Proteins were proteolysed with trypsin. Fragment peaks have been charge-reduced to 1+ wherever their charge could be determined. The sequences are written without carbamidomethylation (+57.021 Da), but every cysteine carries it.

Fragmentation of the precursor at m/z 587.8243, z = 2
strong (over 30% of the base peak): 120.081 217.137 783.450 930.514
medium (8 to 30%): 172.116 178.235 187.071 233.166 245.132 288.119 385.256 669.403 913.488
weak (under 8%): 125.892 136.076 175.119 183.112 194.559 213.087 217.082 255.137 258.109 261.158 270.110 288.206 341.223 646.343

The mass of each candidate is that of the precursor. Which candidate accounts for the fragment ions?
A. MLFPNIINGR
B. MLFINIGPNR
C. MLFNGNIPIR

The peptide is MLFNGNIPIR (C). Totals of matched b and y ions: 4 for A, 4 for B and 7 for C.

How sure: confident
Assignments: y1 175.119, y2 288.206, y3 385.256, y6 669.403, y7 783.450, y8 930.514, b2 245.132, y8-NH3 913.488, a2 217.137, internal-LF-CO 233.166, internal-LF 261.158, imm F 120.081